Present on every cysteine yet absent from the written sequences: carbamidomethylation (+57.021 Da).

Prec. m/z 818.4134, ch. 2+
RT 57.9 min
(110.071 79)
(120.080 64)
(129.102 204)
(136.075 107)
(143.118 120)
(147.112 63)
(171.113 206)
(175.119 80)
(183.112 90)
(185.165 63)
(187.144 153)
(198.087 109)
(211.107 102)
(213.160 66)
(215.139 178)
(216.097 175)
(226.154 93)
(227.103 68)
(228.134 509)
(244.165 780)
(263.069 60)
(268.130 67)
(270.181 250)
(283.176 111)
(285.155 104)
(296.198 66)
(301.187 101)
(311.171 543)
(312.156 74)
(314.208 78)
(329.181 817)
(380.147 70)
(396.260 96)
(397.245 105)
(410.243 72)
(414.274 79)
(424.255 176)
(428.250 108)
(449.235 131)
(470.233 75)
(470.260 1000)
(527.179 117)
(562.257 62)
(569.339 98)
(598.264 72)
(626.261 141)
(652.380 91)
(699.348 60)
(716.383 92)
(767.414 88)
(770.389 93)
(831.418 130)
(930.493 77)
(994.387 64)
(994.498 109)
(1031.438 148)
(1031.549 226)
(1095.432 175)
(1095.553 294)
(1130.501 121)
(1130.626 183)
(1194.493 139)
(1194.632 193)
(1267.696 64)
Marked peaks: 470.26: y4 | 329.18: b3 | 244.17: y2 | 311.17: b3-H2O | 228.13: b2 | 129.10: y1-H2O | 215.14: int(TL) | 424.26: b4-H2O | 216.10: int(NT) | 187.14: int(TL-CO) | 527.18: int(TYDM[Oxidation]) | 198.09: int(NT-H2O) | 428.25: int(NTLV) | 136.08: Imm-Y | 211.11: b2-NH3 | 301.19: a3 | 226.15: y2-H2O | 314.21: int(TLV) | 312.16: b3-NH3 | 380.15: int(TYD) | 227.10: int(PE) | 213.16: int(LV) | 296.20: int(TLV-H2O) | 185.17: int(LV-CO) | 147.11: y1 | 263.07: int(DM[Oxidation])
Best hit: INTLVTYDM[Oxidation]VPEPK 90%
Elemental formula: C73H118N16O24S | Calculated mass: 1634.8226 Da | Mass error: -6.3 ppm | Share of listed intensity explained: 57% | Bond coverage: 5 of 13 | Source protein: Cytochrome c oxidase subunit 5A, mitochondrial (COX5A, P20674) | Location: 74-87 | Protein's organism: Homo sapiens | Neutral mass: 1634.812 Da

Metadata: Sample from Homo sapiens. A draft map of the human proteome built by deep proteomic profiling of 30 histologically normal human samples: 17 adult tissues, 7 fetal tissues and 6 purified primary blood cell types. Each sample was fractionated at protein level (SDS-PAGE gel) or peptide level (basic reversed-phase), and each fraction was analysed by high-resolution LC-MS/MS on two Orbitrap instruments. The sample: clinical group: histologically normal; time: adult; material: frontal cortex; extract: basic reversed-phase peptide fractionation; method: basic reversed-phase fractionation, LTQ Orbitrap Elite; fraction: 14. Fragmentation technique: HCD.